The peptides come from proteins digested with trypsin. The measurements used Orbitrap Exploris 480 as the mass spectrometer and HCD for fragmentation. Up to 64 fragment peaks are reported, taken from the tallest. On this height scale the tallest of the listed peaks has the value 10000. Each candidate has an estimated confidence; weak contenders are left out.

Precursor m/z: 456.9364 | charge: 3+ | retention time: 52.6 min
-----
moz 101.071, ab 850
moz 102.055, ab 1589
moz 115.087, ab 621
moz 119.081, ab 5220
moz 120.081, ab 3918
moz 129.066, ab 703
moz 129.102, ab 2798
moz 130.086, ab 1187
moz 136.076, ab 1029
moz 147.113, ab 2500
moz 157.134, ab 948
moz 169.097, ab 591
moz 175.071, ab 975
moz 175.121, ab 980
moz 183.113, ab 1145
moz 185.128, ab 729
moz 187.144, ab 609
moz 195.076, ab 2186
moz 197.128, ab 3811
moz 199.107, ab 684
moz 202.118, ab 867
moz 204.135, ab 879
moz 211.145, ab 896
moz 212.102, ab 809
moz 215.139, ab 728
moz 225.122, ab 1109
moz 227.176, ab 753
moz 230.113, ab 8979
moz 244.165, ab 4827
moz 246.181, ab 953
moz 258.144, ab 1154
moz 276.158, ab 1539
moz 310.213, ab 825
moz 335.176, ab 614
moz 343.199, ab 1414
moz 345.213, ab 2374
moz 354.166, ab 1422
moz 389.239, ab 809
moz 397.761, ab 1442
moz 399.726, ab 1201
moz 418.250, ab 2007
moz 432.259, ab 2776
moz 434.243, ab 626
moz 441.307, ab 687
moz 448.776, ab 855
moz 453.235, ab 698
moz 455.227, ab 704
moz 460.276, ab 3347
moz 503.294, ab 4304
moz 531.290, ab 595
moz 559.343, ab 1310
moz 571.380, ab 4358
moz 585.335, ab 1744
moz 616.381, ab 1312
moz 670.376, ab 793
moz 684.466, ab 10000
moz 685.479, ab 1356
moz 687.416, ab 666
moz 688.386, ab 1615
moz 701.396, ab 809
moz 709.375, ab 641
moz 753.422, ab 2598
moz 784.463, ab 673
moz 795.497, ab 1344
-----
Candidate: KTQNLPAIAGSLR
Confidence: 99%
Formula: C59H105N19O18 | Precursor mass error: -0.8 ppm | Intensity explained: 18% | Backbone bonds with an ion: 6 of 12 | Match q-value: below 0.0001 | Order not fixed by the main ion series: K1-L5, G10-L12
Fragment ions:
immonium Q: 101.071
y1: 175.121
y4: 432.259
b4-17: 455.227
b9-18(2+): 460.276
y5: 503.294
b5: 585.335
y6: 616.381
y7-17: 670.376
y7: 687.416
b7: 753.422
y8: 784.463
Likely also present: TQIIITPK [z=2] - y1 147.113, b2 230.113, y2 244.165, b3 343.199, y3 345.213, y5 571.380, y6 684.466